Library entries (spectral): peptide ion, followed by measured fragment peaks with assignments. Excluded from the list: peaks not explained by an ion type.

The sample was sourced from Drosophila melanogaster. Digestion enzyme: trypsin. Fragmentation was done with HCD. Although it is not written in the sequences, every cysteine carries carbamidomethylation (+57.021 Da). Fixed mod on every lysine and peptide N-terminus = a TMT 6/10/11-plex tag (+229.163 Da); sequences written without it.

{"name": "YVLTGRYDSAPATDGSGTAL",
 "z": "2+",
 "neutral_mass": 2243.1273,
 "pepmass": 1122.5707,
 "mzs": [145.097, 169.098, 173.092, 203.139, 230.171, 270.145, 365.239, 385.172, 393.234, 464.308, 492.303, 605.387, 678.363, 706.435, 726.890, 762.407, 812.932, 861.440, 870.446, 889.428, 898.956, 902.532, 942.472, 970.983, 1012.502, 1021.508, 1113.568, 1180.622, 1197.649, 1267.655, 1284.682, 1327.724, 1338.692, 1355.719, 1639.760, 1739.883, 1752.841, 1851.912],
 "intensities": [81, 110, 112, 130, 744, 81, 285, 145, 627, 134, 413, 278, 164, 142, 125, 131, 102, 117, 999, 106, 145, 172, 116, 211, 129, 119, 73, 173, 402, 148, 132, 380, 193, 213, 89, 127, 86, 101],
 "ion": ["internal-AT-CO", "internal-AP", "internal-AT", "y(2)", "intact tag", "internal-PAT", "a(1)", "internal-PATD", "b(1)", "a(2)", "b(2)", "b(3)", "b(10)++", "b(4)", "b(11)++", "b(12)++", "b(13)++", "b(14)-H2O++", "b(14)++", "y(10)", "b(15)++", "b(6)-NH3", "b(16)++", "b(17)++", "b(18)-H2O++", "b(18)++", "precursor-H2O++", "b(8)-NH3", "b(8)", "b(9)-NH3", "b(9)", "a(10)", "b(10)-NH3", "b(10)", "y(17)", "b(14)", "y(18)", "y(19)"]}
Est. probability: 99%

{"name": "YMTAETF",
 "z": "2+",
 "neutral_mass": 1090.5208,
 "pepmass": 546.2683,
 "mzs": [102.055, 104.053, 120.081, 136.076, 166.086, 230.170, 267.134, 365.238, 393.233, 496.279, 524.274, 597.327, 607.312, 625.322, 668.364, 678.350, 696.359],
 "intensities": [172, 65, 999, 207, 594, 908, 100, 268, 587, 176, 384, 156, 233, 450, 107, 70, 162],
 "ion": ["Imm-E", "Imm-M", "Imm-F", "Imm-Y", "y(1)", "intact tag", "y(2)", "a(1)", "b(1)", "a(2)", "b(2)", "a(3)", "b(3)-H2O", "b(3)", "a(4)", "b(4)-H2O", "b(4)"]}
Est. probability: 99%

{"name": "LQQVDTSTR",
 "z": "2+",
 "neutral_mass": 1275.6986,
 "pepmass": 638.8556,
 "mzs": [112.087, 158.093, 175.119, 230.171, 259.140, 276.168, 315.260, 343.255, 464.247, 471.314, 571.377, 579.276, 599.373, 698.441, 806.401, 813.470, 914.517, 934.452],
 "intensities": [141, 284, 829, 999, 118, 59, 177, 219, 571, 259, 71, 63, 341, 128, 84, 389, 67, 477],
 "ion": ["Imm-R-NH3", "y(1)-NH3", "y(1)", "intact tag", "y(2)-NH3", "y(2)", "a(1)", "b(1)", "y(4)", "b(2)", "a(3)", "y(5)", "b(3)", "b(4)", "y(7)", "b(5)", "b(6)", "y(8)"]}
Est. probability: 99%

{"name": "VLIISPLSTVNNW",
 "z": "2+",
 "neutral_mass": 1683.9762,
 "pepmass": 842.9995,
 "mzs": [159.092, 173.129, 183.113, 183.149, 201.124, 205.097, 211.144, 214.119, 229.094, 230.170, 280.166, 298.177, 301.244, 302.114, 329.238, 414.328, 416.156, 442.323, 527.413, 555.407, 640.496, 668.491, 727.528, 737.513, 755.523, 965.663],
 "intensities": [230, 121, 66, 203, 80, 43, 128, 31, 43, 386, 194, 84, 208, 69, 535, 94, 60, 950, 105, 999, 62, 442, 40, 309, 524, 32],
 "ion": ["Imm-W", "internal-IS-CO", "internal-IS-H2O", "internal-PL-CO", "internal-IS", "y(1)", "internal-PL", "internal-VN", "internal-NN", "intact tag", "internal-ISP-H2O", "internal-ISP", "a(1)", "y(2)-NH3", "b(1)", "a(2)", "y(3)-NH3", "b(2)", "a(3)", "b(3)", "a(4)", "b(4)", "a(5)", "b(5)-H2O", "b(5)", "b(7)"]}
Est. probability: 95%

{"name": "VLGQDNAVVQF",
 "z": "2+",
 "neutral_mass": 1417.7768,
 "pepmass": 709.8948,
 "mzs": [101.072, 120.081, 166.086, 186.087, 228.134, 230.077, 230.170, 276.134, 277.118, 301.114, 301.244, 329.238, 414.328, 442.323, 499.344, 599.409, 627.403, 742.430, 828.477, 839.447, 856.474, 899.515, 927.511],
 "intensities": [144, 430, 423, 95, 152, 184, 690, 852, 407, 73, 384, 851, 74, 758, 468, 129, 578, 999, 160, 102, 892, 204, 529],
 "ion": ["Imm-Q", "Imm-F", "y(1)", "internal-GQ", "internal-VQ", "internal-DN", "intact tag", "y(2)-H2O", "y(2)-NH3", "internal-GQD", "a(1)", "b(1)", "a(2)", "b(2)", "b(3)", "a(4)", "b(4)", "b(5)", "a(6)", "b(6)-NH3", "b(6)", "a(7)", "b(7)"]}
Est. probability: 99%